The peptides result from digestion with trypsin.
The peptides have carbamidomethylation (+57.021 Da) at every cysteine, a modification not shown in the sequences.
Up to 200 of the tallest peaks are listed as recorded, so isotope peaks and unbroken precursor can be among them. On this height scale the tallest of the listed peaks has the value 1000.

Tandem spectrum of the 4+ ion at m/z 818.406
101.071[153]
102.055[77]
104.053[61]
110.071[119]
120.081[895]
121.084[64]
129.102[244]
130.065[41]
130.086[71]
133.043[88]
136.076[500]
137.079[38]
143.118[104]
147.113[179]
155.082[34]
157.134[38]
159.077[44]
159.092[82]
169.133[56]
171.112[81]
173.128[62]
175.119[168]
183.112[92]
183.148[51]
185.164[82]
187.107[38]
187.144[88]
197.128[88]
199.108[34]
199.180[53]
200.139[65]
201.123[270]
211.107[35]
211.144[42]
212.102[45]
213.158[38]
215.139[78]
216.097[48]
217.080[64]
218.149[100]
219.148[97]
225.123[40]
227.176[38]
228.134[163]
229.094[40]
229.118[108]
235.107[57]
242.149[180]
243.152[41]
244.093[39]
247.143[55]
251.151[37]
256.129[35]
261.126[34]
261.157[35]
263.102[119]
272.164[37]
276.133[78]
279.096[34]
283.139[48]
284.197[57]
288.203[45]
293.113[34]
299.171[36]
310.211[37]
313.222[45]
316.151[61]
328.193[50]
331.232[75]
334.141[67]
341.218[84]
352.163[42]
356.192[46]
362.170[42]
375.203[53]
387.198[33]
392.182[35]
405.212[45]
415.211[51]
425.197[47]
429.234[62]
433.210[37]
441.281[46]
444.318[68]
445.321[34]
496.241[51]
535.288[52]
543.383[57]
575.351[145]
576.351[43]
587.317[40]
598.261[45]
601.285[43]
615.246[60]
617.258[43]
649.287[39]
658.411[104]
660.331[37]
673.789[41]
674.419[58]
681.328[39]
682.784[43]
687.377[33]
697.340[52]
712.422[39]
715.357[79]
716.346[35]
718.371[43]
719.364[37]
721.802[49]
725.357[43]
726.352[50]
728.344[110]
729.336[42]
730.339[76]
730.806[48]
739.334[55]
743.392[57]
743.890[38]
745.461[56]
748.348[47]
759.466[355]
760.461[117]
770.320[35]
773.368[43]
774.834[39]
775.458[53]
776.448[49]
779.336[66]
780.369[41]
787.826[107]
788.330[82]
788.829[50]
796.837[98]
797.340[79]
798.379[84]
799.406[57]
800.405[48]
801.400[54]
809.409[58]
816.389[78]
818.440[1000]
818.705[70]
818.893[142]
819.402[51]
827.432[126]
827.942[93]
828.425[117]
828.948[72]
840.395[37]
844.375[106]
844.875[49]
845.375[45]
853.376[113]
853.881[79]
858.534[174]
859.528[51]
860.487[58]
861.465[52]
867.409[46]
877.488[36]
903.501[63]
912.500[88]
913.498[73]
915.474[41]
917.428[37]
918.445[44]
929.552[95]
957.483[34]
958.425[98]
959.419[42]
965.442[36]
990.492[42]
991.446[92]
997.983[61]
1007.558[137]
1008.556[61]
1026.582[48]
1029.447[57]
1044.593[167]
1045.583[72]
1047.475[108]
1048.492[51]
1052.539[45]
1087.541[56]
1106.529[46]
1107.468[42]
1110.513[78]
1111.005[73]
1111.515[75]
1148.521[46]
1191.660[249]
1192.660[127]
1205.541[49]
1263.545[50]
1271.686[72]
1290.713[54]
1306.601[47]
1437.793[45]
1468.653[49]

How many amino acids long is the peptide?
29 amino acid residues.

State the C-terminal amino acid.
Lysine, i.e. K.

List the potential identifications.
EVYSHVTCATDTNNIQFVFDAVTDVIIAK
How sure: confident

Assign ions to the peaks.
imm(Q): 101.071
a1: 102.055
imm(H): 110.071
imm(F): 120.081
imm(F) M+1: 121.084
y1-H2O: 129.102
y1-NH3: 130.086
imm(C(cam)): 133.043
imm(Y): 136.076
imm(Y) M+1: 137.079
internal AV-CO: 143.118
y1: 147.113
internal AV: 171.112
internal VI-CO: 185.164
internal II-CO: 199.180
y2-H2O: 200.139
a2: 201.123
b2-H2O: 211.107
internal VI: 213.158
internal TN: 216.097
internal TD: 217.080
y2: 218.149
internal FV-CO: 219.148
internal II: 227.176
internal NI: 228.134
internal NN: 229.094
b2: 229.118
internal FD-CO: 235.107
internal IQ: 242.149
internal IQ M+1: 243.152
internal FV: 247.143
internal FD: 263.102
internal QF: 276.133
y3-H2O: 313.222
internal VTD: 316.151
y3: 331.232
internal FDA: 334.141
internal NIQ: 356.192
internal VFD: 362.170
internal QFV: 375.203
b3: 392.182
internal TDVI: 429.234
internal VFDA: 433.210
y4: 444.318
y4 M+1: 445.321
y5: 543.383
b5-H2O: 598.261
y6: 658.411
b12-H2O 2+: 673.789
b12 2+: 682.784
b6-H2O: 697.340
b13-H2O 2+: 730.806
y7: 759.466
b14-H2O 2+: 787.826
b14-H2O 2+ M+1: 788.330
b14-H2O 2+ M+2: 788.829
b14 2+: 796.837
b14 2+ M+1: 797.340
b7-H2O: 798.379
b7: 816.389
b15-H2O 2+: 844.375
b15-H2O 2+ M+1: 844.875
b15-H2O 2+ M+2: 845.375
b15 2+: 853.376
b15 2+ M+1: 853.881
y8: 858.534
y9: 929.552
y10-H2O: 1026.582
b9-H2O: 1029.447
y10: 1044.593
b10: 1148.521
y11: 1191.660
y11 M+1: 1192.660
b11: 1263.545
y12: 1290.713
y13: 1437.793

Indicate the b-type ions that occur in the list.
b2, b3, b7, b10, b11, b12, b14 and b15.

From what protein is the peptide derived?
Isoform Alpha-2 of Guanine nucleotide-binding protein G(o) subunit alpha (Gnao1, P18872-2), residues 318 to 346.

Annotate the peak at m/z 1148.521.
That's b10 at m/z 1148.521, in other words the first 10 residues (EVYSHVTCAT), charge 1+.